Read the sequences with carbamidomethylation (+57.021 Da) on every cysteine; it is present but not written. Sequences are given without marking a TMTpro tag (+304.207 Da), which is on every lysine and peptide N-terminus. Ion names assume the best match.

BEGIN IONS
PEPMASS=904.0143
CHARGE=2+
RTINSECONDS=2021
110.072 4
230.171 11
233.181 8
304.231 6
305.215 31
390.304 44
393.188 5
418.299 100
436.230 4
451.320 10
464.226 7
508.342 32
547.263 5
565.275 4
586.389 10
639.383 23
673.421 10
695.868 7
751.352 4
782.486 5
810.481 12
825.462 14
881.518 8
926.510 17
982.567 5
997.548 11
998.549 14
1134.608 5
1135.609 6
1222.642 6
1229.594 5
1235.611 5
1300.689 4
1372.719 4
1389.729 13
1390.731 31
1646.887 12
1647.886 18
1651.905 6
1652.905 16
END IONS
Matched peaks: 451.320 (y1), 508.342 (y2), 639.383 (y3), 825.462 (y4), 926.510 (y5), 997.548 (y6), 1134.608 (y7), 1389.729 (y10), 418.299 (b1), 586.389 (b3), 673.421 (b4), 810.481 (b5), 881.518 (b6), 982.567 (b7), 390.304 (a1), 782.486 (a5), 393.188 (int(PASH)), 464.226 (int(PASHA)), 565.275 (int(PASHAT)), 110.072 (imm(H)), 305.215 (whole tag), 998.549 (y6 13C), 1135.609 (y7 13C)
Top candidate: LPASHATWMGK, 99%
Modified residues: only the fixed ones
Elemental formula: C70[13C]14H133N17[15N]4O20S
Monoisotopic mass: 1806.0108 Da
Precursor error: +1.8 ppm
Matched intensity: 72%
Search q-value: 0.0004
From protein: Xaa-Pro dipeptidase (PEPD, P12955)

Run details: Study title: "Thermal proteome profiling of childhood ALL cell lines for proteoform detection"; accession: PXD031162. Taxonomy: Homo sapiens. Experimental condition: material: cells; health: childhood B cell precursor acute lymphoblastic leukemia; extract: soluble protein after heat treatment; fraction: 56. The protease here was trypsin. The spectra come from Q Exactive HF, and fragmentation was by HCD.